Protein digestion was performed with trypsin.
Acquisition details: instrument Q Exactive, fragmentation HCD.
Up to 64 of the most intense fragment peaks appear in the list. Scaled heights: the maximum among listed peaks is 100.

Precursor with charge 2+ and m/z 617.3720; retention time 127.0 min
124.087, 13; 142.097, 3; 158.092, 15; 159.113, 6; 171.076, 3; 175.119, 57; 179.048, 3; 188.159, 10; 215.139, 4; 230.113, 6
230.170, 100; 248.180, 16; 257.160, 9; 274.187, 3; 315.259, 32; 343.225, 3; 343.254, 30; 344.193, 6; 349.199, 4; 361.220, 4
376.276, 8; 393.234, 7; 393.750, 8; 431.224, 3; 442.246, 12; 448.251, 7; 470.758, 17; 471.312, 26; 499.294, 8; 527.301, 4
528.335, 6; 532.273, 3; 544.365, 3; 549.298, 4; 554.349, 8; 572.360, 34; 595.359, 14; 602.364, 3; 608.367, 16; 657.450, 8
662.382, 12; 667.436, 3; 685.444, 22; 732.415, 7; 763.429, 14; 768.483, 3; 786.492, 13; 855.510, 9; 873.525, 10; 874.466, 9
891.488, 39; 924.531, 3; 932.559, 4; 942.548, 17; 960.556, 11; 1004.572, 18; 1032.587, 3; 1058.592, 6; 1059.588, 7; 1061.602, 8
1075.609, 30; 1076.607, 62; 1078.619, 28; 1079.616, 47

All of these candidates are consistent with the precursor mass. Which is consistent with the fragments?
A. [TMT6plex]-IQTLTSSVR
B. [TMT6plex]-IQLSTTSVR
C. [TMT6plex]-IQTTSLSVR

[TMT6plex]-IQTLTSSVR, choice A.

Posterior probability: 99%
Assignments: y1-NH3 158.092, y1 175.119, TL internal 215.139, QT internal 230.113, intact tag 230.170, y2-NH3 257.160, y2 274.187, a1 315.259, b1 343.254, y3-NH3 344.193, y3 361.220, y4-NH3 431.224, y4 448.251, b2 471.312, y5-NH3 532.273, a3 544.365, y5 549.298, b3-H2O 554.349, b3 572.360, p-H2O++ 608.367, a4 657.450, y6 662.382, b4-H2O 667.436, b4 685.444, y7 763.429, b5-H2O 768.483, b5 786.492, b6-H2O 855.510, b6 873.525, y8-NH3 874.466, y8 891.488, a7 932.559, b7-H2O 942.548, b7 960.556